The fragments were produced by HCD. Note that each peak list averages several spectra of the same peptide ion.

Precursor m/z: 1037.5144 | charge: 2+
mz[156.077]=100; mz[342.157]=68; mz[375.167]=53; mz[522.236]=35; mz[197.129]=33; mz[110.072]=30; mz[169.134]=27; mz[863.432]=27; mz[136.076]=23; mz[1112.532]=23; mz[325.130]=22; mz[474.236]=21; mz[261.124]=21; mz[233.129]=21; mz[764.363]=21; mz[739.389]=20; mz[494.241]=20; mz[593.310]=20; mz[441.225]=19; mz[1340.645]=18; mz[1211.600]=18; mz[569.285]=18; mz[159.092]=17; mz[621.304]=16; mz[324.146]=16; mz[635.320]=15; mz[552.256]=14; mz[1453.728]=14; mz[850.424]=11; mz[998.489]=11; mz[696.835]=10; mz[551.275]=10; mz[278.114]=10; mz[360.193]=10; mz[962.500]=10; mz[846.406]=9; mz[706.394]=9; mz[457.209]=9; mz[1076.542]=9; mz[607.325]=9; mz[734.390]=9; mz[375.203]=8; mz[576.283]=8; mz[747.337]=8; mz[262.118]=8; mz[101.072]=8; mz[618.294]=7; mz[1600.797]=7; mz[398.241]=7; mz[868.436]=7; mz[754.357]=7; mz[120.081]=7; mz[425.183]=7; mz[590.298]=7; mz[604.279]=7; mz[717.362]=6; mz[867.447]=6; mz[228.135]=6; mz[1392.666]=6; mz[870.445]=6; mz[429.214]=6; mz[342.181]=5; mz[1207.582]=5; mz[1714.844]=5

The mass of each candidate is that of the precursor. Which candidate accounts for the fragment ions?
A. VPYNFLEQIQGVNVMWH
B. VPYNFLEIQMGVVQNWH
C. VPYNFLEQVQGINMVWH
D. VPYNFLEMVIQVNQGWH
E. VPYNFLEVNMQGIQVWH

E, sequence VPYNFLEVNMQGIQVWH. Ion types: b and y; matched: 13 for A, 13 for B, 14 for C, 14 for D and 23 for E.

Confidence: very strong, 99%
Explained peaks:
156.077	y1
342.157	y2
375.167	int(PYN)
522.236	int(PYNF)
197.129	b2
110.072	H immonium
169.134	a2
863.432	b7
136.076	Y immonium
1112.532	y9
474.236	b4
261.124	int(PY)
233.129	int(PY-CO)
764.363	int(PYNFLE)
739.389	y6
593.310	a5
441.225	y3
1340.645	y11
1211.600	y10
569.285	y4
159.092	W immonium
621.304	b5
324.146	y2-H2O
635.320	int(PYNFL)
552.256	y4-NH3
1453.728	y12
850.424	y7-NH3
998.489	y8
551.275	y4-H2O
278.114	int(YN)
360.193	b3
962.500	b8
846.406	b7-NH3
706.394	a6
457.209	b4-NH3
1076.542	b9
734.390	b6
375.203	int(NFL)
262.118	int(NF)
101.072	Q immonium
1600.797	y13
398.241	int(GIQV)
120.081	F immonium
425.183	int(YNF)
604.279	b5-NH3
717.362	b6-NH3
867.447	y7
228.135	int(QV)
1392.666	b12
342.181	b3-H2O
1207.582	b10
1714.844	y14